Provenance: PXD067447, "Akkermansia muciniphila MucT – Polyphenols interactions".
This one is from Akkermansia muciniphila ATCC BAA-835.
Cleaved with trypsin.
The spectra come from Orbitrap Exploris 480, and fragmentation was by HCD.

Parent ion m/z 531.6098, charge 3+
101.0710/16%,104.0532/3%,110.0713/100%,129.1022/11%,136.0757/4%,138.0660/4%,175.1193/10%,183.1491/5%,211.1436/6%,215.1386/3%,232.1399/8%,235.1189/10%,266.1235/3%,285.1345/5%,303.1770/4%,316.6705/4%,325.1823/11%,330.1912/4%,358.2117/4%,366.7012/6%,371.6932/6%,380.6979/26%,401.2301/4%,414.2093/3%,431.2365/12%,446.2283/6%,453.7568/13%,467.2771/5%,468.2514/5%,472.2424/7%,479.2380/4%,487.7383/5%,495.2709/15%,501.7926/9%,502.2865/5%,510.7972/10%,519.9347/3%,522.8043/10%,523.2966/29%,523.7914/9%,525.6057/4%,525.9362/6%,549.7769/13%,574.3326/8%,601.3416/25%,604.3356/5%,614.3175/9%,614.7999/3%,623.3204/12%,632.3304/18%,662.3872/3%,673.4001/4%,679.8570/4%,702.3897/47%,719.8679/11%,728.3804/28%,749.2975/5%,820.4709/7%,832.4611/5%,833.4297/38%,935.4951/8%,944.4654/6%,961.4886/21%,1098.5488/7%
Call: HPLFHQMTAVQQR
Probability correct: 99%
Next best: none found
Mods: none; Precursor mass error: +2.1 ppm; Matched intensity: 71%; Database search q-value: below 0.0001; From protein: Glycosyl transferase family 2 (Amuc_0757, B2UQ58); Order taken from the database: L3-F4, A9-V10
Annotation:
imm(Q) 101.0710
imm(M) 104.0532
imm(H) 110.0713
y1 175.1193
int PL-CO 183.1491
int PL 211.1436
b2 235.1189
int HQ 266.1235
int FH 285.1345
y2 303.1770
b5^2 316.6705
b3-H2O 330.1912
int PLF 358.2117
b6-H2O^2 371.6932
b6^2 380.6979
y3-NH3 414.2093
y3 431.2365
a4 467.2771
y8-H2O^2 472.2424
b8-H2O^2 487.7383
b4 495.2709
prec-H2O^3 525.6057
prec-NH3^3 525.9362
y9^2 549.7769
y5 601.3416
a5 604.3356
b5-H2O 614.3175
y10-NH3^2 614.7999
b5 632.3304
y11^2 679.8570
y6 702.3897
y12-NH3^2 719.8679
y12^2 728.3804
y7 833.4297
y8-NH3 944.4654
y8 961.4886
y9 1098.5488